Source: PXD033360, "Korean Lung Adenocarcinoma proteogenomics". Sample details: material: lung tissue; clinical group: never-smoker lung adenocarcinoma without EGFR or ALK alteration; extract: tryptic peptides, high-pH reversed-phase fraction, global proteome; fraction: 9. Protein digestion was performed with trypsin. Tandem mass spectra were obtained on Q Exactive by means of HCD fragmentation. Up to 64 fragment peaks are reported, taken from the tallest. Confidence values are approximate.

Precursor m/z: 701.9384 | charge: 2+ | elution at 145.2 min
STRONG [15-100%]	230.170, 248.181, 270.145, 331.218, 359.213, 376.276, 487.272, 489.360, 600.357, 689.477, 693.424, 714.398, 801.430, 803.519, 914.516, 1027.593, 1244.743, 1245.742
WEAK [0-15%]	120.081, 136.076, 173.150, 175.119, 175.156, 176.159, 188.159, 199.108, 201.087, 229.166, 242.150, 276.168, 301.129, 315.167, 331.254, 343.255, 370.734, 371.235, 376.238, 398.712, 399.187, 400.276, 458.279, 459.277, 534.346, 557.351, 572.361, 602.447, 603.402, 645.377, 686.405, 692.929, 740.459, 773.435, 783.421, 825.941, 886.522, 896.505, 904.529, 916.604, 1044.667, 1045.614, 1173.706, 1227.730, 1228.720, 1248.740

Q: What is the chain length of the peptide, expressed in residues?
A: A total of 8 residues.

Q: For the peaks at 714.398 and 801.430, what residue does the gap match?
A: It works out to 87.032, which fits serine (S) (residue mass 87.032).

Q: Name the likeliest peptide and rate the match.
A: [+229.1629]-EQLNSLLK[+229.1629] - 99%

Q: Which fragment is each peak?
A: {"cleaved tag": 230.170, "internal QL": 242.150, "internal LNS": 315.167, "a1": 331.218, "b1": 359.213, "y1": 376.276, "a2": 459.277, "b2": 487.272, "y2": 489.360, "a3": 572.361, "b3": 600.357, "y3": 602.447, "a4": 686.405, "y4": 689.477, "parent-H2O^2": 692.929, "parent-NH3^2": 693.424, "b4": 714.398, "a5": 773.435, "b5-H2O": 783.421, "b5": 801.430, "y5": 803.519, "a6": 886.522, "b6-H2O": 896.505, "b6": 914.516, "y6": 916.604, "b7": 1027.593, "y7": 1044.667}